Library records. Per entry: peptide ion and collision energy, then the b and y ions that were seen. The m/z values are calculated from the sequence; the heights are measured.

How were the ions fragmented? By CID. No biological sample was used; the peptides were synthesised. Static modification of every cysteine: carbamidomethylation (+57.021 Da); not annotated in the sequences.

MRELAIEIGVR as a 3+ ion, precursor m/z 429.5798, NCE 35
137.597 1 y2++
166.108 1 y3++
175.119 12 y1
209.099 1 b3++
222.650 17 y4++
265.641 4 b4++
274.187 13 y2
287.171 16 y5++
288.149 10 b2
301.160 20 b5++
331.209 100 y3
343.713 58 y6++
357.702 55 b6++
379.232 9 y7++
417.191 24 b3
422.223 40 b7++
444.293 60 y4
478.765 99 b8++
500.295 7 y9++
507.276 25 b9++
530.276 78 b4
556.810 13 b10++
573.336 41 y5
578.346 10 y10++
601.313 34 b5
686.420 4 y6
714.397 21 b6
757.457 1 y7
843.439 27 b7
870.541 1 y8
956.523 1 b8
999.583 1 y9

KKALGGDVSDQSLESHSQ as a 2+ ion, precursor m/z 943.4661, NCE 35
328.234 2 b3
371.167 7 y3
441.318 8 b4
458.199 14 y4
486.261 1 b10++
498.340 3 b5
515.725 1 y9++
550.291 1 b11++
555.361 3 b6
559.241 1 y10++
587.242 10 y5
650.349 1 b13++
666.289 1 y12++
670.388 33 b7
694.800 1 y13++
700.326 7 y6
723.311 2 y14++
758.386 5 b15++
769.457 24 b8
787.358 14 y7
815.371 5 y16++
826.916 69 b16++
856.489 14 b9
870.432 100 b17++
879.419 57 y17++
915.417 34 y8

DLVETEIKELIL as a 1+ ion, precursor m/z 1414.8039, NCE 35
457.229 2 b4
487.313 1 y4
558.277 1 b5
615.408 4 y5
687.320 17 b6
728.492 2 y6
800.404 29 b7
857.534 1 y7
928.499 4 b8
958.582 2 y8
1057.541 40 b9
1087.625 1 y9
1170.625 74 b10
1186.693 1 y10
1283.709 100 b11
1299.777 4 y11

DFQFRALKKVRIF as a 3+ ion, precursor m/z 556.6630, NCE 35
166.086 11 y1
218.139 1 y3++
263.103 15 b2
279.170 3 y2
331.721 11 y5++
383.188 3 b6++
391.161 20 b3
395.769 7 y6++
435.271 10 y3
452.311 12 y7++
487.829 8 y8++
534.340 83 y4
538.230 68 b4
565.880 11 y9++
567.825 8 b9++
617.359 12 b10++
639.414 37 y10++
662.435 66 y5
694.331 33 b5
695.409 28 b11++
703.443 100 y11++
765.368 11 b6
776.977 3 y12++
790.530 19 y6
878.452 24 b7
903.614 2 y7
974.651 2 y8
1006.547 13 b8
1130.752 1 y9